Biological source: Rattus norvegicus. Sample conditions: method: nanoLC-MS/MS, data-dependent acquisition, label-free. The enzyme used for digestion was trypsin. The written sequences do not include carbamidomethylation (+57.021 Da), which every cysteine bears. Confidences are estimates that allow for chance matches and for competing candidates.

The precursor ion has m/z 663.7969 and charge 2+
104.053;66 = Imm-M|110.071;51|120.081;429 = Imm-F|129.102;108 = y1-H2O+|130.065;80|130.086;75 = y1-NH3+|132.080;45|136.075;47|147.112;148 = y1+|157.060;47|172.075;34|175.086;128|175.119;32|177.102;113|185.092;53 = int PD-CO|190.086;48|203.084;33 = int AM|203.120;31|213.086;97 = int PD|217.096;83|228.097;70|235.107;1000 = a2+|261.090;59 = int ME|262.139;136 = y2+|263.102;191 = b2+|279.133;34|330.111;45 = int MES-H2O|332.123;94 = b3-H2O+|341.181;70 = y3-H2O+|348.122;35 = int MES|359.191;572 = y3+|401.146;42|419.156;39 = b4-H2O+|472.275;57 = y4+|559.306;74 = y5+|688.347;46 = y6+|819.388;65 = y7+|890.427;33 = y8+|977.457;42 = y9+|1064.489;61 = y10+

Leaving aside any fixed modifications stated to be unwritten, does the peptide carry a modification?
No modification to report.

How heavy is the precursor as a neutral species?
Mass (neutral) 1325.579 Da, computed as (m/z − 1.00728) × 2.

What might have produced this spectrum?
  DFSSAMESLPDK (confidence 0.99)

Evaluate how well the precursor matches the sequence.
Calculated m/z 663.7977 implies an error of -1.3 ppm.

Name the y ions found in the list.
y1, y2, y3, y4, y5, y6, y7, y8, y9 and y10.

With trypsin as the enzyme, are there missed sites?
The peptide contains none.

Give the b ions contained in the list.
b2.